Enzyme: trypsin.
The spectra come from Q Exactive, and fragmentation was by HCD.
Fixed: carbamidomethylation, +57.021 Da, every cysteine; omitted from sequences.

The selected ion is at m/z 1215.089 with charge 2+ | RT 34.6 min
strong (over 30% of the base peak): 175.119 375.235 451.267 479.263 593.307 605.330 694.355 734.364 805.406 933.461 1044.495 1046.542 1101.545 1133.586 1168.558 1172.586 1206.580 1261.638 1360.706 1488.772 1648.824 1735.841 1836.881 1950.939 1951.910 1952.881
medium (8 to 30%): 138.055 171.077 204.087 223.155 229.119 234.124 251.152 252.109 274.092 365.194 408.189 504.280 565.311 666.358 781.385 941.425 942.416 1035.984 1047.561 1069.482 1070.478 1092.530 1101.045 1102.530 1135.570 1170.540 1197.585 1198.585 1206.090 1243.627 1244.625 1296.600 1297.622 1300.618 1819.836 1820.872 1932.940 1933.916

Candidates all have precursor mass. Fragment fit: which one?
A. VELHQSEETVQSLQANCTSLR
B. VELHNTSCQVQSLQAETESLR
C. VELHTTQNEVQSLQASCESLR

It's B: VELHNTSCQVQSLQAETESLR. Looking at matched b and y ions, we get 9 for A, 27 for B and 8 for C.

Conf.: 0.99
Fragment annotation: 175.12 is y1, 223.16 is internal-LH-CO, 229.12 is b2, 251.15 is internal-LH, 252.11 is internal-HN, 365.19 is internal-LHN, 375.24 is y3, 451.27 is a4, 479.26 is b4, 504.28 is y4, 565.31 is a5, 593.31 is b5, 605.33 is y5, 666.36 is a6, 694.36 is b6, 734.36 is y6, 781.39 is b7, 805.41 is y7, 933.46 is y8, 941.43 is b8, 1035.98 is y18-NH3++, 1044.50 is y18++, 1046.54 is y9, 1069.48 is b9, 1070.48 is b9 iso1, 1092.53 is y19-NH3++, 1101.05 is y19++, 1101.55 is y19++ iso1, 1133.59 is y10, 1168.56 is b10, 1206.09 is precursor-H2O++, 1206.58 is precursor-NH3++, 1243.63 is y11-H2O, 1244.63 is y11-NH3, 1261.64 is y11, 1296.60 is b11, 1360.71 is y12, 1488.77 is y13, 1648.82 is y14, 1735.84 is y15, 1819.84 is y16-NH3, 1836.88 is y16, 1932.94 is y17-H2O, 1933.92 is y17-NH3, 1950.94 is y17